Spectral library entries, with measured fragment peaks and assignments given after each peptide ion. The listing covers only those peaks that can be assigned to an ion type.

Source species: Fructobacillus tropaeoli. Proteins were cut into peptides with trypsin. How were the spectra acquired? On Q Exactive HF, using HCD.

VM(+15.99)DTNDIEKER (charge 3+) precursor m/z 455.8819
72.08	100	immonium V
74.06	7	immonium T
84.05	3	immonium E-H2O
84.08	8	immonium K-NH3
86.10	33	immonium L/I
87.06	5	immonium N
88.04	5	immonium D
175.12	10	y1
183.11	3	b2-CH4SO
189.09	7	internal-DT-CO
199.07	5	internal-DT-H2O
217.08	4	internal-DT
247.11	4	b2
263.07	5	internal-M(+15.99)D
304.16	6	y2
432.26	14	y3
561.30	7	y4
Conf.: secure

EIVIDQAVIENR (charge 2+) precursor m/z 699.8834
72.08	92	immonium V
84.05	3	immonium E-H2O
86.10	82	immonium L/I
101.07	5	immonium Q
102.06	3	a1
175.12	12	y1
185.16	28	internal-IV-CO
213.16	12	internal-IV
215.14	97	a2
225.12	16	b2-H2O
229.12	3	internal-ID
243.13	100	b2
244.09	6	internal-DQ
272.13	4	y2-NH3
289.16	21	y2
315.13	8	internal-DQA
324.19	23	b3-H2O
328.19	10	internal-VID
342.20	40	b3
357.18	7	internal-IDQ
414.20	6	internal-DQAV
418.20	18	y3
437.28	3	b4-H2O
531.29	25	y4
630.36	18	y5
812.42	3	y7-NH3
829.45	8	y7
944.47	4	y8
Conf.: secure